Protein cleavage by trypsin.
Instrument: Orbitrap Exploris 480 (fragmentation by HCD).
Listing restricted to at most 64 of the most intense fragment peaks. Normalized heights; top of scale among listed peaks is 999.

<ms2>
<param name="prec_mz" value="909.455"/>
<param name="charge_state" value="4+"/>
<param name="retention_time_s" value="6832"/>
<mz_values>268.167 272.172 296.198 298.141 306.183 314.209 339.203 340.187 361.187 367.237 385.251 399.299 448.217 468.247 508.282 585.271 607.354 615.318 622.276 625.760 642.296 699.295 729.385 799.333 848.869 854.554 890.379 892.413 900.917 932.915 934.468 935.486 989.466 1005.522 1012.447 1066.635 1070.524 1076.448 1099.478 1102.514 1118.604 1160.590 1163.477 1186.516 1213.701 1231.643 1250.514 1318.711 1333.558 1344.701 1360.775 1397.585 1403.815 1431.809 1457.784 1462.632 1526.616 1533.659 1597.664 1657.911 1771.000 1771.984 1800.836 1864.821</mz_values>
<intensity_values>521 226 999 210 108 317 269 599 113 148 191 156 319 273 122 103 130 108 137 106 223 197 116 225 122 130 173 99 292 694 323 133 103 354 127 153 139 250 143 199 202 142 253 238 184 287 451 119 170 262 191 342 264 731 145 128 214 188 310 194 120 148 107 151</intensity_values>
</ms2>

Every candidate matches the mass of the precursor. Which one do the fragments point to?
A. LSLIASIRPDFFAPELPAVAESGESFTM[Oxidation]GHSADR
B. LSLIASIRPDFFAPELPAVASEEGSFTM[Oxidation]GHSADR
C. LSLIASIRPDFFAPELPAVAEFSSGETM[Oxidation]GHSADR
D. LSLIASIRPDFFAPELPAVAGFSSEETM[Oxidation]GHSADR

(C)
Series b and y, matched ions: 25 for A, 23 for B, 29 for C and 23 for D.

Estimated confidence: 99%
Labelled peaks: 268.167 -> internal PAV | 296.198 -> b3-H2O | 298.141 -> internal APE | 314.209 -> b3 | 339.203 -> internal PAVA | 340.187 -> internal PEL | 361.187 -> y3 | 448.217 -> y4 | 468.247 -> internal PAVAE | 508.282 -> internal PELPA | 585.271 -> y5 | 607.354 -> b11++ | 615.318 -> internal PAVAEF | 622.276 -> y18+++ | 625.760 -> y12++ | 642.296 -> y6 | 699.295 -> y13++ | 799.333 -> y15++ | 848.869 -> y16++ | 854.554 -> b8 | 890.379 -> y8 | 900.917 -> y18-CH4SO++ | 932.915 -> y18++ | 989.466 -> y19++ | 1012.447 -> y10-CH4SO | 1066.635 -> b10 | 1076.448 -> y10 | 1099.478 -> y11-CH4SO | 1102.514 -> y21++ | 1163.477 -> y11 | 1186.516 -> y12-CH4SO | 1213.701 -> b11 | 1250.514 -> y12 | 1360.775 -> b12 | 1397.585 -> y13 | 1403.815 -> a13 | 1431.809 -> b13 | 1462.632 -> y14-CH4SO | 1526.616 -> y14 | 1533.659 -> y15-CH4SO | 1597.664 -> y15 | 1657.911 -> b15 | 1771.000 -> b16 | 1864.821 -> y18